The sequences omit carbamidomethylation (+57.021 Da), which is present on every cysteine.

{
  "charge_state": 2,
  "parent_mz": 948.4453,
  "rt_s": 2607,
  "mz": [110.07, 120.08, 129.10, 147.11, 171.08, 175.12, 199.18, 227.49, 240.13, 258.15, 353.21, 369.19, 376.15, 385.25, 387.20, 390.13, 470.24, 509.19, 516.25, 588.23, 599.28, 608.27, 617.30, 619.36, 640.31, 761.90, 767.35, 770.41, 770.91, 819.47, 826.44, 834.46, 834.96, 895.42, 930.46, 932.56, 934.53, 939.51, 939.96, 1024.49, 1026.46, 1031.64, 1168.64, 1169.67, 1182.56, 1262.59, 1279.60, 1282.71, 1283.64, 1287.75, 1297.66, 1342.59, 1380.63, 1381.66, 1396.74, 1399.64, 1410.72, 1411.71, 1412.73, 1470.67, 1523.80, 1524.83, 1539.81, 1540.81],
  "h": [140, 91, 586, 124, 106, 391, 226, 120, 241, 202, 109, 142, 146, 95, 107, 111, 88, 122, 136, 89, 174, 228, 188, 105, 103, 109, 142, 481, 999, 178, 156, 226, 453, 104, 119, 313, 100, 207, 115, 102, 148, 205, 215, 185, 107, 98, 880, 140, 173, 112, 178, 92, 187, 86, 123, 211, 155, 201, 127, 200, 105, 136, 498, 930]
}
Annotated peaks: {"imm F": 120.08, "y(1)-H2O": 129.10, "y(1)": 147.11, "b(2)": 240.13, "y(2)-H2O": 258.15, "b(3)-H2O": 369.19, "b(3)": 387.20, "b(4)": 516.25, "b(5)-H2O": 599.28, "b(5)": 617.30, "y(11)^2": 640.31, "y(6)": 767.35, "y(7)": 895.42, "y(8)": 1026.46, "y(10)": 1182.56, "y(11)-NH3": 1262.59, "y(11)": 1279.60, "y(12)": 1380.63}
Proposed peptide: (pyro)-QKFETPGVMQFTNEEK
Chance of being right: 99%
Formula: C84H126N20O28S; Monoisotopic mass: 1894.8771 Da; Mass error: -0.6 ppm; Matched intensity: 28%; Bond coverage: 9 of 15

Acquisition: Biological source: Bos taurus. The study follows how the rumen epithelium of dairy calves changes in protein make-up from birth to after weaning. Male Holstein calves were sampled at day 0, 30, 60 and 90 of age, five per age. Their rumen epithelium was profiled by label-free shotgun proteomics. Experimental condition: strain: Holstein; material: rumen epithelium. Digest: trypsin. Spectra were acquired by HCD fragmentation; the instrument was Q Exactive HF.